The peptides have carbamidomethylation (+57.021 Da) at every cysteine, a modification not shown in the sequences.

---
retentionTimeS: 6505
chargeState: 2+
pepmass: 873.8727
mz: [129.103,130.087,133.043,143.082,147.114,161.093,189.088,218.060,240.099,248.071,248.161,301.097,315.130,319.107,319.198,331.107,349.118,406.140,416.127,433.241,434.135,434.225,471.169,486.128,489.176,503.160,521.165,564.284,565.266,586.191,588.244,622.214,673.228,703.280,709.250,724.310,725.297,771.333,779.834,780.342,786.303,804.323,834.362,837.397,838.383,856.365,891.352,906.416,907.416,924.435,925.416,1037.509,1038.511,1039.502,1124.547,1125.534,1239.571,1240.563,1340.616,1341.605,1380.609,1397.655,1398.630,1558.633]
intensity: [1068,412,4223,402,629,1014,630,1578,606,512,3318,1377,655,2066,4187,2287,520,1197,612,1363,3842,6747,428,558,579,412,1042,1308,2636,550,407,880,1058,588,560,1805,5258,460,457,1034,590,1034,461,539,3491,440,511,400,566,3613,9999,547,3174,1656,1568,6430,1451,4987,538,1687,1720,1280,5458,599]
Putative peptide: TSCGTDSLSLCMN(+0.98)ATK (secure, 98%)
Modified residues: deamidation on N13 | Monoisotopic mass: 1745.7270 Da | Matched intensity: 73% | Bond coverage: 14 of 15 | Organism: Helicobacter pylori | Precursor neutral mass: 1745.731 Da | Order not fixed by the main ion series: T1-S2
Ion assignments:
mz,ion
147.114,y1 +K
248.161,y2 +T
319.198,y3 +A
434.225,y4 +N(+0.98)
565.266,y5 +M
725.297,y6 +C
838.383,y7 +L
925.416,y8 +S
1125.534,y10 +SL
1240.563,y11 +D
1341.605,y12 +T
1398.630,y13 +G
779.834,y14 2+ +C
189.088,b2 +TS
349.118,b3 +C
406.140,b4 +G
622.214,b6 +TD
709.250,b7 +S
129.103,y1-H2O
130.087,y1-NH3
1380.609,y13-H2O
331.107,b3-H2O
489.176,b5-H2O
804.323,b8-H2O
891.352,b9-H2O
161.093,a2
218.060,int CG
248.071,int SC
301.097,int CGT-H2O
319.107,int CGT
434.135,int CGTD
133.043,immonium C(cam)

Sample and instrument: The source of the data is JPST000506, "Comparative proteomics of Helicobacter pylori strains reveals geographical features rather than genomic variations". Recorded for this sample: organism: Helicobacter pylori. The digesting enzyme was trypsin.